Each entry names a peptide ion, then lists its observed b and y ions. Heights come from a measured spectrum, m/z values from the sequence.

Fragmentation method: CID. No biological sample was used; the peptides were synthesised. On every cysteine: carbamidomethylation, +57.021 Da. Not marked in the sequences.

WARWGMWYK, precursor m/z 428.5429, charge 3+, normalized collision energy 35
BEGIN PEAKS
147.113 (2.0) [y1]
248.631 (3.0) [y3^2+]
258.124 (2.0) [b2]
300.656 (3.0) [b4^2+]
310.176 (7.0) [y2]
314.152 (4.0) [y4^2+]
329.166 (3.0) [b5^2+]
342.662 (2.0) [y5^2+]
394.687 (6.0) [b6^2+]
414.225 (100.0) [b3]
487.726 (3.0) [b7^2+]
496.255 (26.0) [y3]
513.753 (23.0) [y7^2+]
549.271 (67.0) [y8^2+]
569.258 (27.0) [b8^2+]
600.304 (1.0) [b4]
627.296 (7.0) [y4]
684.317 (2.0) [y5]
END PEAKS

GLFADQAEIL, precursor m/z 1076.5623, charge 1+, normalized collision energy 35
BEGIN PEAKS
504.245 (2.0) [b5]
632.304 (3.0) [b6]
703.341 (8.0) [b7]
759.388 (1.0) [y7]
832.384 (25.0) [b8]
906.457 (2.0) [y8]
945.468 (100.0) [b9]
END PEAKS

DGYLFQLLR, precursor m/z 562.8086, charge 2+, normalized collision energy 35
BEGIN PEAKS
175.119 (13.0) [y1]
288.203 (15.0) [y2]
336.119 (48.0) [b3]
395.253 (2.0) [y6^2+]
401.287 (14.0) [y3]
449.203 (30.0) [b4]
476.784 (15.0) [y7^2+]
505.295 (1.0) [y8^2+]
529.346 (35.0) [y4]
596.271 (16.0) [b5]
676.414 (100.0) [y5]
724.330 (7.0) [b6]
789.498 (59.0) [y6]
837.414 (12.0) [b7]
950.498 (35.0) [b8]
952.561 (2.0) [y7]
END PEAKS

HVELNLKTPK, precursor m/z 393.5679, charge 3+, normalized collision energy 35
BEGIN PEAKS
147.113 (17.1) [y1]
183.592 (21.9) [b3^2+]
237.135 (41.5) [b2]
244.166 (21.9) [y2]
293.700 (17.1) [y5^2+]
297.156 (2.4) [b5^2+]
345.213 (53.7) [y3]
350.721 (17.1) [y6^2+]
353.698 (7.3) [b6^2+]
366.177 (34.2) [b3]
407.263 (36.6) [y7^2+]
417.745 (7.3) [b7^2+]
468.269 (92.7) [b8^2+]
471.785 (65.9) [y8^2+]
473.308 (34.2) [y4]
479.261 (34.2) [b4]
516.795 (70.8) [b9^2+]
521.319 (100.0) [y9^2+]
586.392 (29.3) [y5]
593.304 (61.0) [b5]
700.435 (7.3) [y6]
706.388 (26.8) [b6]
813.519 (4.9) [y7]
834.483 (9.8) [b7]
END PEAKS

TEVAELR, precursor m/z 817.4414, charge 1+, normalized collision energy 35
BEGIN PEAKS
288.203 (29.0) [y2]
330.166 (5.0) [b3]
401.203 (2.0) [b4]
417.246 (1.0) [y3]
488.283 (3.0) [y4]
530.246 (5.0) [b5]
587.351 (100.0) [y5]
643.330 (4.0) [b6]
716.394 (2.0) [y6]
END PEAKS

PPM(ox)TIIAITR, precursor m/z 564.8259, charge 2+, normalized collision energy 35
BEGIN PEAKS
460.288 (8.7) [y4]
467.773 (4.3) [y8^2+]
516.299 (100.0) [y9^2+]
556.280 (30.4) [b5]
573.372 (26.1) [y5]
686.456 (13.0) [y6]
787.504 (21.7) [y7]
934.539 (8.7) [y8]
END PEAKS

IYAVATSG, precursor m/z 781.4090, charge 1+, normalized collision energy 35
BEGIN PEAKS
264.119 (2.0) [y3]
277.155 (9.8) [b2]
335.156 (3.9) [y4]
348.192 (31.4) [b3]
434.225 (19.6) [y5]
447.260 (39.2) [b4]
505.262 (15.7) [y6]
518.297 (80.4) [b5]
619.345 (100.0) [b6]
706.377 (92.1) [b7]
END PEAKS

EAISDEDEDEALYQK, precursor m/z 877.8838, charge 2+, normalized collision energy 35
BEGIN PEAKS
275.171 (14.0) [y2]
314.171 (7.0) [b3]
401.203 (5.0) [b4]
438.235 (100.0) [y3]
498.238 (7.0) [y8^2+]
516.230 (6.0) [b5]
551.319 (58.0) [y4]
622.356 (52.0) [y5]
645.273 (8.0) [b6]
677.786 (2.0) [y11^2+]
721.302 (23.0) [y12^2+]
751.398 (25.0) [y6]
760.300 (15.0) [b7]
777.844 (78.0) [y13^2+]
813.362 (7.0) [y14^2+]
866.425 (50.0) [y7]
889.342 (3.0) [b8]
995.468 (34.0) [y8]
1004.369 (24.0) [b9]
1110.495 (79.0) [y9]
1133.412 (15.0) [b10]
1204.449 (32.0) [b11]
1239.538 (40.0) [y10]
1317.533 (57.0) [b12]
1354.564 (44.0) [y11]
1441.597 (95.0) [y12]
1480.596 (22.0) [b13]
1554.681 (3.0) [y13]
1608.655 (12.0) [b14]
END PEAKS

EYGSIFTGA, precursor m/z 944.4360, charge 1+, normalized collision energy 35
BEGIN PEAKS
395.193 (45.2) [y4]
437.167 (16.1) [b4]
508.277 (3.2) [y5]
550.251 (41.9) [b5]
652.330 (19.4) [y7]
697.319 (54.8) [b6]
798.367 (100.0) [b7]
855.388 (48.4) [b8]
END PEAKS

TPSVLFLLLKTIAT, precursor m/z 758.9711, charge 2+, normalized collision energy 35
BEGIN PEAKS
286.140 (8.6) [b3]
304.187 (2.9) [y3]
385.208 (5.7) [b4]
405.234 (5.7) [y4]
498.292 (22.9) [b5]
510.329 (2.9) [y9^2+]
533.329 (54.3) [y5]
556.858 (14.3) [b10^2+]
607.381 (40.0) [b11^2+]
616.405 (2.9) [y11^2+]
645.361 (34.3) [b6]
646.413 (65.7) [y6]
659.921 (5.7) [y12^2+]
663.923 (34.3) [b12^2+]
699.442 (100.0) [b13^2+]
708.447 (8.6) [y13^2+]
871.529 (37.1) [b8]
872.582 (37.1) [y8]
984.613 (77.1) [b9]
1019.650 (22.9) [y9]
1112.708 (25.7) [b10]
1132.734 (8.6) [y10]
1213.755 (42.8) [b11]
1326.839 (40.0) [b12]
1397.877 (5.7) [b13]
END PEAKS

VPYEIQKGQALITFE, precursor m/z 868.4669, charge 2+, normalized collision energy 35
BEGIN PEAKS
295.129 (14.0) [y2]
360.192 (3.0) [b3]
396.177 (19.0) [y3]
489.234 (11.0) [b4]
503.782 (11.0) [y9^2+]
509.261 (16.0) [y4]
522.280 (2.0) [b9^2+]
557.798 (3.0) [b10^2+]
567.811 (3.0) [y10^2+]
602.318 (21.0) [b5]
614.340 (21.0) [b11^2+]
622.345 (12.0) [y5]
624.353 (2.0) [y11^2+]
670.882 (35.0) [b12^2+]
688.875 (4.0) [y12^2+]
693.382 (9.0) [y6]
721.406 (41.0) [b13^2+]
730.377 (36.0) [b6]
770.406 (7.0) [y13^2+]
794.940 (27.0) [b14^2+]
818.933 (31.0) [y14^2+]
821.440 (13.0) [y7]
858.472 (15.0) [b7]
878.462 (4.0) [y8]
915.493 (9.0) [b8]
1006.557 (27.0) [y9]
1043.552 (29.0) [b9]
1114.589 (33.0) [b10]
1134.615 (22.0) [y10]
1227.673 (57.0) [b11]
1247.699 (16.0) [y11]
1340.757 (100.0) [b12]
1376.742 (9.0) [y12]
1441.805 (15.0) [b13]
1539.805 (5.0) [y13]
END PEAKS